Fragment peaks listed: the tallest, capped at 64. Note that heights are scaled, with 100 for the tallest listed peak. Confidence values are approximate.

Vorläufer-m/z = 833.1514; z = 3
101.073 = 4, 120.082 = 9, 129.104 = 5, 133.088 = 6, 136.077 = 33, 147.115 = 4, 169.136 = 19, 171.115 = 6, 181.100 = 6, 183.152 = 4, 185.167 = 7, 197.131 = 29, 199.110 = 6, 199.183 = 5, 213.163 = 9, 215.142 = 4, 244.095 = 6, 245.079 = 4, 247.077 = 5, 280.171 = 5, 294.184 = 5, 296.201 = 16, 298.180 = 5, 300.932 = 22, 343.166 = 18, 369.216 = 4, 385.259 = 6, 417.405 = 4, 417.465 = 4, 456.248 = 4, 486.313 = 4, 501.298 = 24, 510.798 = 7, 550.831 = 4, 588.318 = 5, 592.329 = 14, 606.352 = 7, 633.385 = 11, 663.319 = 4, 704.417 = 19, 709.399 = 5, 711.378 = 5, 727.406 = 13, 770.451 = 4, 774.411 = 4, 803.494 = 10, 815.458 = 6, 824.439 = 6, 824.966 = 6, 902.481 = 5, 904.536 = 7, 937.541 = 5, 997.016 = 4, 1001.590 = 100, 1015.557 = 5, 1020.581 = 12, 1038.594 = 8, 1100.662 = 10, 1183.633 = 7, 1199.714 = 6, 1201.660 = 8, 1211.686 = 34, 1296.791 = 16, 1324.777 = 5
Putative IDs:
- VLLGDQTPITYPVVPTVAFTLPR: 0.99
PTMs: none
Molecular formula: C118H189N27O32
Calculated mass: 2496.3992 Da
Protein match: NAD(P)/FAD-dependent oxidoreductase (KIJ12_05570, A0A9Q3SXE1)
Residues: 321-343
Taxon: Leuconostoc gasicomitatum
Order not shown by the fragments: V1-L2, L3-T7, P8-I9, L21-R23
Marked peaks: {"Q immonium": 101.073, "F immonium": 120.082, "Y immonium": 136.077, "internal PV-CO": 169.136, "internal LG": 171.115, "internal TP-H2O": 181.100, "a2": 185.167, "internal PV": 197.131, "internal TP": 199.110, "b2": 213.163, "internal IT": 215.142, "internal DQ": 244.095, "internal VPT-H2O": 280.171, "internal PVV": 296.201, "internal VPT": 298.180, "internal PTVA": 369.216, "y3": 385.259, "y4": 486.313, "y9++": 501.298, "y10++": 550.831, "y5": 633.385, "y6": 704.417, "b7-H2O": 709.399, "b7": 727.406, "y7": 803.494, "y8": 904.536, "b9": 937.541, "y9": 1001.590, "b10-H2O": 1020.581, "b10": 1038.594, "y10": 1100.662, "b11-H2O": 1183.633, "y11": 1199.714, "b11": 1201.660, "y12": 1296.791}

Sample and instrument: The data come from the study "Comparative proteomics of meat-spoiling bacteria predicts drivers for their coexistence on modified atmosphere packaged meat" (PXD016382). For digestion, trypsin was used. Tandem mass spectra were obtained on Q Exactive HF-X by means of HCD fragmentation.